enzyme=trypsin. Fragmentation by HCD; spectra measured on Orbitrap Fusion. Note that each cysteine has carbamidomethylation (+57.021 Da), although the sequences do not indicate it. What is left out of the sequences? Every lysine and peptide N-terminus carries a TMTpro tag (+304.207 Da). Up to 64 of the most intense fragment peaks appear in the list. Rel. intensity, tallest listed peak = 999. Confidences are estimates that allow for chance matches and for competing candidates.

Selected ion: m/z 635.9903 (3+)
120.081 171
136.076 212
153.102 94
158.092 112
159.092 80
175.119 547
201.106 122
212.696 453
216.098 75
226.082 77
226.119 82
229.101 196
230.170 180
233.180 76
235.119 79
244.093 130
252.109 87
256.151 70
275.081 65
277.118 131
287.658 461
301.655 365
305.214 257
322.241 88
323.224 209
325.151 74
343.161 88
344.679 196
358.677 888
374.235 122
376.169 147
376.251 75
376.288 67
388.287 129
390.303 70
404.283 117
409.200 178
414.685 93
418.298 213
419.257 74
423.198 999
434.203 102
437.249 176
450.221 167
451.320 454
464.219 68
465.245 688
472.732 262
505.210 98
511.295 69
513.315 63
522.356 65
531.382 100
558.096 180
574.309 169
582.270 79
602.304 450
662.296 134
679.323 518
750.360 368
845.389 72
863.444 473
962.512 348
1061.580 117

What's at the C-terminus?
Arginine, written R.

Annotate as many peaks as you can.
120.081  imm F
158.092  y(1)-NH3
175.119  y(1)
201.106  PM-CO internal
216.098  NE-CO internal
226.082  NE-H2O internal
226.119  y(3)++
229.101  PM internal
244.093  NE internal
252.109  HN internal
277.118  FE internal
301.655  b(2)++
305.214  whole tag
325.151  NEV-H2O internal
343.161  NEV internal
358.677  b(3)++
376.169  PMF internal
414.685  b(4)-NH3++
423.198  b(4)++
434.203  y(3)-NH3
437.249  a(1)
464.219  b(5)-NH3++
465.245  b(1)
472.732  b(5)++
505.210  PMFE internal
574.309  a(2)
582.270  y(4)
602.304  b(2)
662.296  y(5)-NH3
679.323  y(5)
750.360  y(6)
845.389  b(4)
863.444  y(7)
962.512  y(8)
1061.580  y(9)

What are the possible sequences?
CHNEVVLAPMFER
Probability: 99%

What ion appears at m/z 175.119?
m/z 175.119 represents y(1), namely the last residue (R), charge 1+.

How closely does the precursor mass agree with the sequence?
Calculated m/z: 635.9927; error: -3.7 ppm.